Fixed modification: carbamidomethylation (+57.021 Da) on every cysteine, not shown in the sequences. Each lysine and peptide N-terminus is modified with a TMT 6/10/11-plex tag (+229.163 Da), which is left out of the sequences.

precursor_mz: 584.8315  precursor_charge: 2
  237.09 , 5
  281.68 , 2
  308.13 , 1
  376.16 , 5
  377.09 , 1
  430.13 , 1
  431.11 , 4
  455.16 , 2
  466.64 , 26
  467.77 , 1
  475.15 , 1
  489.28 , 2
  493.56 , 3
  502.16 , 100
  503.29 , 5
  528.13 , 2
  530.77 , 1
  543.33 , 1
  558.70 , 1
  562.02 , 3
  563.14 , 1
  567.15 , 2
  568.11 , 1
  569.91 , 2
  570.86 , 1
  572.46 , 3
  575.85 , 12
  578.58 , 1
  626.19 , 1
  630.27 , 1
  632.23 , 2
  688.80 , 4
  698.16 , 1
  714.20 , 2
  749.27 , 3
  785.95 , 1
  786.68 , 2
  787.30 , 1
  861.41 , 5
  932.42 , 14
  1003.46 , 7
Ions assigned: 932.42 b7, 575.85 precursor-H2O^2, 1003.46 b8, 861.41 b6, 237.09 y2, 714.20 b5
Possible peptides:
#1 TVLGNFAAF (almost certain, 99%)
Modified residues: only the fixed ones | Elemental formula: C53[13C]4H86N11[15N]O14 | Precursor mass error: -0.6 ppm | Intensity explained: 19% | Bond coverage: 4 of 8 | Measured neutral mass: 1167.648 Da | Order not fixed by the main ion series: T1-N5

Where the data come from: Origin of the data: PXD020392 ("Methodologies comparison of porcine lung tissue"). Organism: Sus scrofa domesticus. Experimental condition: material: lung tissue; tmt mix: control and hydrogen sulfide inhalation lung samples; fraction: fraction 4. Digestion of the proteins employed trypsin. Mass spectrometer: Orbitrap Fusion Lumos. Fragmentation method: CID. The fragment scans are low resolution (about ±0.5 m/z).